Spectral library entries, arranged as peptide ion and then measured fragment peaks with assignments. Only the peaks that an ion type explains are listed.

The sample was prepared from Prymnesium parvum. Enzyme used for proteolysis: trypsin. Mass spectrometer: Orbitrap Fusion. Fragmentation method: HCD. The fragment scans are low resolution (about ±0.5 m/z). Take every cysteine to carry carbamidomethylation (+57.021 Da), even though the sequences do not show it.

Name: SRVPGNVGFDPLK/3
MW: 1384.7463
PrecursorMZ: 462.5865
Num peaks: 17
120.10 36 immonium F
129.19 21 y1-H2O
147.14 24 y1
227.08 14 b2-NH3
244.14 14 b2
260.20 15 y2
306.26 5 b6(2+)
315.25 6 a3
326.19 8 b3-NH3
343.26 29 b3
357.30 74 y3
472.31 14 y4
497.28 36 b5
611.35 100 b6
612.21 5 b6 M+1
619.34 14 y5
676.38 60 y6
Estimated confidence: very strong, 99%

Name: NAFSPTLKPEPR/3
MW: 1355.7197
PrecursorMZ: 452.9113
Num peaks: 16
120.11 100 immonium F
157.13 7 y1-H2O
158.14 31 a2
175.09 19 y1
186.06 12 b2
201.16 9 y3(2+)
255.16 9 y2-NH3
272.18 50 y2
316.17 5 b3-NH3
420.75 5 y7(2+)
498.29 40 y4
512.80 6 y9(2+)
626.43 15 y5
739.50 9 y6
840.49 10 y7
937.60 9 y8
Estimated confidence: very strong, 99%

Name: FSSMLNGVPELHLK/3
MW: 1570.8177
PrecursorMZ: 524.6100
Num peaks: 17
147.21 9 y1
199.20 9 y3(2+)
207.10 28 a2
235.16 14 b2
260.26 14 y2
368.79 39 y6(2+)
369.46 21 b7(2+)
397.34 30 y3
398.31 8 y3 M+1
458.21 7 b9-H2O(2+)
510.32 17 y4
639.39 10 y5
719.44 8 y6-NH3 or b7-H2O
736.51 95 y6
737.45 100 b7
738.36 25 b7 M+1
892.57 9 y8
Estimated confidence: very strong, 99%

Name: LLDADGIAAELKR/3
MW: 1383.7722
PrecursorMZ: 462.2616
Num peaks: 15
158.13 6 y1-NH3
175.06 20 y1
199.16 68 a2
227.15 17 b2
344.16 12 y6(2+)
416.30 14 y3
429.20 16 y8(2+)
545.41 14 y4
579.82 8 y11(2+)
616.34 35 y5
687.43 100 y6
800.55 10 y7
857.58 24 y8
972.59 13 y9
1043.45 8 y10
Estimated confidence: very strong, 99%

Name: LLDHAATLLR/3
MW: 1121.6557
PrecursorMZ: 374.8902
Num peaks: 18
110.09 100 immonium H
158.09 14 y1-NH3
175.12 56 y1
199.23 42 a2
201.16 5 y3(2+)
227.18 12 b2
271.19 16 y2-NH3
288.23 22 y2
324.19 11 b3-H2O
391.19 23 y7(2+)
401.33 13 y3
502.34 26 y4
555.34 6 y5-H2O
573.40 61 y5
574.42 15 y5 M+1
644.46 84 y6
645.39 27 y6 M+1
781.43 10 y7
Estimated confidence: very strong, 99%

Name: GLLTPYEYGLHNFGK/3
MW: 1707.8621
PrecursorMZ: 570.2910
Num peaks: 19
136.07 31 immonium Y
143.10 100 a2
147.12 13 y1
171.08 46 b2
187.17 17 y2-NH3
204.11 15 y2
233.16 44 y4(2+)
266.25 10 b3-H2O
284.26 13 b3
334.21 11 y3-NH3
351.13 13 y3
385.25 13 b4
465.24 17 y4
602.39 13 y5
614.44 12 y10(2+)
663.22 17 y11(2+)
769.93 9 y13(2+)
935.36 9 y8
1064.43 13 y9
Estimated confidence: very strong, 99%